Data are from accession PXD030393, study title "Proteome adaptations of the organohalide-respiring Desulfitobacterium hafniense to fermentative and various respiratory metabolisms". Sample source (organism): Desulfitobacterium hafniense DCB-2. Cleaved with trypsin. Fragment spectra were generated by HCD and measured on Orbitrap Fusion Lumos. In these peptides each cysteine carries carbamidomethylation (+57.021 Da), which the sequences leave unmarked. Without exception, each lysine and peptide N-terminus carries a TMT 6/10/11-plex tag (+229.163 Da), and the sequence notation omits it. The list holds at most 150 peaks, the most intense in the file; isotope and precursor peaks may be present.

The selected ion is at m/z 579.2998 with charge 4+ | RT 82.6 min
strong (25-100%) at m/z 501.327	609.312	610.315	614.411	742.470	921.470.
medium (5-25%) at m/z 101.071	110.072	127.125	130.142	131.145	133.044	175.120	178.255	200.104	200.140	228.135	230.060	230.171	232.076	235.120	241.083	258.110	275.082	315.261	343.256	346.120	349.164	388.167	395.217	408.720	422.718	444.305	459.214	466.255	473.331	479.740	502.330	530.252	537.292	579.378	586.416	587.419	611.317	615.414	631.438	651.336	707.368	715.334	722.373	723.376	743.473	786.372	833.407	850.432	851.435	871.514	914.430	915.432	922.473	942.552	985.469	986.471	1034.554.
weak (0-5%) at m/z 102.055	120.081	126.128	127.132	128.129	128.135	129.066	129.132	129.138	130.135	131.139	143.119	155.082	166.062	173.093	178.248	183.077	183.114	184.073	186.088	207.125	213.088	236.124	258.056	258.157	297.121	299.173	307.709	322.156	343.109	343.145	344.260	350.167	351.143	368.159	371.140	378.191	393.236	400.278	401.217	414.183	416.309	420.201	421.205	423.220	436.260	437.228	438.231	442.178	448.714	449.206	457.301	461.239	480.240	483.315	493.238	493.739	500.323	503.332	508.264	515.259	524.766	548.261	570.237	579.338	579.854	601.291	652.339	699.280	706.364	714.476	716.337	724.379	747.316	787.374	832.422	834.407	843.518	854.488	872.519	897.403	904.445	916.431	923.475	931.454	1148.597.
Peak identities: immonium Q (101.071); immonium E (102.055); immonium H (110.072); reporter (126.128); reporter (127.125); reporter (127.132); reporter (128.129); reporter (128.135); reporter (129.132); reporter (129.138); reporter (130.135); reporter (130.142); reporter (131.139); reporter (131.145); immonium C(cam) (133.044); y1 (175.120); cleaved tag (230.171); y2-CH4SO (258.157); internal GLQ (299.173); a1 (315.261); y2 (322.156); b1 (343.256); b1 isotope (344.260); internal ACN (346.120); internal CNL (388.167); y3-CH4SO (395.217); a2 (416.309); b2 (444.305); y8-NH3^2+ (449.206); y3 (459.214); y9-CH4SO^2+ (461.239); y4-CH4SO (466.255); a3 (473.331); b3-H2O (483.315); y9^2+ (493.238); y18^4+ (493.739); b3 (501.327); b3 isotope (502.330); b3 2nd isotope (503.332); y4 (530.252); y5-CH4SO (537.292); a4 (586.416); a4 isotope (587.419); y5 (601.291); b4 (614.411); b4 isotope (615.414); y6-CH4SO (651.336); y6-CH4SO isotope (652.339); a5 (714.476); y6 (715.334); y6 isotope (716.337); y7-CH4SO (722.373); y7-CH4SO isotope (723.376); y7-CH4SO 2nd isotope (724.379); b5 (742.470); b5 isotope (743.473); y7 (786.372); y7 isotope (787.374); a6 (843.518); y8-CH4SO (850.432); y8-CH4SO isotope (851.435); b6-NH3 (854.488); b6 (871.514); b6 isotope (872.519); y8-NH3 (897.403); y8 (914.430); y8 isotope (915.432); y8 2nd isotope (916.431); y9-CH4SO (921.470); y9-CH4SO isotope (922.473); y9-CH4SO 2nd isotope (923.475); b7 (942.552); y9 (985.469); y9 isotope (986.471); y10-CH4SO (1034.554); y11-CH4SO (1148.597)
Rank 1: LTGLQEACNLAQANAAHM[+15.9949]R
Probability: 99%
PTMs: oxidation on M18
Molecular formula: C92[13C]4H161N30[15N]O31S2
Error: +7.8 ppm
Explained intensity: 66%
Cleavages seen: 16 of 18
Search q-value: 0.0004
Source protein: Phage shock protein A, PspA (Dhaf_3075, B8G037)
Location: 101-119
Species: Desulfitobacterium hafniense
Order not fixed by the main ion series: C8-L10